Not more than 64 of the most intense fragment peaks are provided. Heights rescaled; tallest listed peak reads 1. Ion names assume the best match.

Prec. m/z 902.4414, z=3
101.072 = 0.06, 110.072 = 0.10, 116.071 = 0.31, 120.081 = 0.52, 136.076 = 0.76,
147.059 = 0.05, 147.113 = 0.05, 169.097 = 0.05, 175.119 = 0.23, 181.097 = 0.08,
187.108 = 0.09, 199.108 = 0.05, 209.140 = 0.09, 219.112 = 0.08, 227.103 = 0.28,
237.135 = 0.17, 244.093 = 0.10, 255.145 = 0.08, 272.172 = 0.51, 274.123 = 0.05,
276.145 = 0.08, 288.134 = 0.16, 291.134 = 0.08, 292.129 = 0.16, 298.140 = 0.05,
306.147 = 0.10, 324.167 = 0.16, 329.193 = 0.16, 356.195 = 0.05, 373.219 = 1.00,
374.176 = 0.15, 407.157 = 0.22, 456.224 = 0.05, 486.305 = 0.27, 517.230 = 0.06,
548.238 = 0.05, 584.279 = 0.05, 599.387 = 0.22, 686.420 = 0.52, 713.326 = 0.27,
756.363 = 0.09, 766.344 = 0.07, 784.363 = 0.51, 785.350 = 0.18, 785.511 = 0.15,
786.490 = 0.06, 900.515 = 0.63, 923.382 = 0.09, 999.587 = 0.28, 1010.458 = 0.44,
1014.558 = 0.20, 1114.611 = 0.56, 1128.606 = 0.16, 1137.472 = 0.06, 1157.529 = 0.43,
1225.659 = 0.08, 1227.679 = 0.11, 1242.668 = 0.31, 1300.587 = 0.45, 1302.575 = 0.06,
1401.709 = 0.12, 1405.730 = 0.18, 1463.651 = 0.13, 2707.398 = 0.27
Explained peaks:
175.119 → y1
272.172 → y2
373.219 → y3
486.305 → y4
599.387 → y5
686.420 → y6
900.515 → y8
999.587 → y9
1114.611 → y10
1242.668 → y11
1405.730 → y12
237.135 → b2
324.167 → b3
584.279 → b5
713.326 → b6
784.363 → b7
1010.458 → b9
1157.529 → b10
1300.587 → b11
1463.651 → b12
255.145 → y2-NH3
356.195 → y3-NH3
209.140 → a2
756.363 → a7
169.097 → internal AP
181.097 → internal TP-H2O
187.108 → internal VS
199.108 → internal TP
227.103 → internal PE
244.093 → internal QD
291.134 → internal FE[Methyl]
292.129 → internal YQ
298.140 → internal EAP
407.157 → internal YQD
517.230 → internal PEFE[Methyl]
101.072 → imm. Q
110.072 → imm. H
120.081 → imm. F
136.076 → imm. Y
Hits:
* HVSPYEAPEFE[Methyl]YQDVDVSLITPR - fairly high, 90%
Mods: methylation on E11 | Molecular formula: C123H181N29O40 | Theoretical neutral mass: 2704.3021 Da | Bonds covered: 18 of 22 | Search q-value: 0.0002

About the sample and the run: Sample origin: Bacillus subtilis subsp. subtilis str. 168. Recorded for this sample: strain: 168. For digestion, trypsin was used. For these measurements the instrument was Q Exactive.